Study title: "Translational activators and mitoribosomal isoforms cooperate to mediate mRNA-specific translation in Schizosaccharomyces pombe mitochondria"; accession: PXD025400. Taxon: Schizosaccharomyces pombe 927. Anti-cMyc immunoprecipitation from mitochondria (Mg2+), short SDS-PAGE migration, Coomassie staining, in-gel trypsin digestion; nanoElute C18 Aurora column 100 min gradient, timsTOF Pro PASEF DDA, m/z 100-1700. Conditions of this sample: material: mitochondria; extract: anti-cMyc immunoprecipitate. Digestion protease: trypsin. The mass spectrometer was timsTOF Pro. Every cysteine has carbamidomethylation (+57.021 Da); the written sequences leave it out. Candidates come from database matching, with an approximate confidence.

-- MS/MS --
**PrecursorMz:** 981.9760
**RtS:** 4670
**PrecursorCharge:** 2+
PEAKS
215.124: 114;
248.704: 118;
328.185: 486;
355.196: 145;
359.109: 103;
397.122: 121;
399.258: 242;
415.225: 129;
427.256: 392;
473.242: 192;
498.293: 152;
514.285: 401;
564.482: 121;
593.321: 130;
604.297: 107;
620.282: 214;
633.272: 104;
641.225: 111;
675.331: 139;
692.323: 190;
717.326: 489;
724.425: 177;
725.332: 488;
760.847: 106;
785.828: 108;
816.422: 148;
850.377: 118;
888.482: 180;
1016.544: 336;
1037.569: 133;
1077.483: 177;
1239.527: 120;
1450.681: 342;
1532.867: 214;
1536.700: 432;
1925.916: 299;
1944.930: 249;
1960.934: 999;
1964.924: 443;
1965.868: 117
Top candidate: VLDVSPLYETEPM[Oxidation]YYK (high)
Elemental formula: C91H135N17O29S; Mass error: +2.1 ppm; Share of listed intensity explained: 45%; Backbone bonds with an ion: 8 of 15; Protein match: Folic acid synthesis protein fol1 (fol1, Q4LB35); Position in protein: 328-343; Measured neutral mass: 1961.937 Da; Order not fixed by the main ion series: V1-D3, P6-L7, Y8-E9, T10-E11, Y14-K16
Ions assigned: b(3) (328.185); a(4) (399.258); b(4) (427.256); y(3) (473.242); b(5) (514.285); b(6)-H2O (593.321); int(PLYET) (604.297); y(4) (620.282); y(5) (717.326); b(7) (724.425); y(11)^2+ (725.332); b(9) (1016.544); y(9) (1239.527); y(12) (1536.700)